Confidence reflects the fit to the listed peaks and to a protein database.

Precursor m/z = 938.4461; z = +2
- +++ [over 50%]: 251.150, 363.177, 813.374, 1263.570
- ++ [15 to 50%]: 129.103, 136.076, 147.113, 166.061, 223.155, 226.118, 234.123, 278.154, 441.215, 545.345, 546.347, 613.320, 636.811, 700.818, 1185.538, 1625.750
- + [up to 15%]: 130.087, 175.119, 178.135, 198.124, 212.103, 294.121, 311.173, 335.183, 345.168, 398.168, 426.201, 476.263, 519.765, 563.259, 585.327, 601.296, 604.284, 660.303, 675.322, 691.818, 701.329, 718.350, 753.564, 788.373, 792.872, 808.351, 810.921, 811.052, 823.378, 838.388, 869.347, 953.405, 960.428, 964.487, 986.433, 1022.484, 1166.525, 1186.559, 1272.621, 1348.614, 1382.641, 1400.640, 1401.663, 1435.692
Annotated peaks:
- y1, 147.113
- y2, 278.154
- y3, 441.215
- y4, 604.284
- y5, 675.322
- y6, 838.388
- y7, 953.405
- y9, 1166.525
- y10, 1263.570
- y11, 1400.640
- y11^2, 700.818
- y13, 1625.750
- y13^2, 813.374
- b2, 251.150
- b4, 476.263
- b5, 613.320
- b9^2, 519.765
- b10^2, 601.296
- b11, 1272.621
- b11^2, 636.811
- b12, 1435.692
- b12^2, 718.350
- y1-18, 129.103
- y1-17, 130.087
- y11-18, 1382.641
- y11-18^2, 691.818
- a2, 223.155
- a5, 585.327
- internal PQ-28, 198.124
- internal PN, 212.103
- internal PQ, 226.118
- internal PNV, 311.173
- internal HPQ, 363.177
- internal PNVD, 426.201
- internal PNVDYA, 660.303
- Y immonium, 136.076
Likeliest peptide: LHPQHPNVDYAYYMK (0.99)
Elemental formula: C87H122N22O23S; Monoisotopic mass: 1874.8774 Da; Share of listed intensity explained: 71%; Cleavages seen: 11 of 14; Observed mass: 1874.878 Da

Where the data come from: Protease: trypsin. MS instrument: Q Exactive.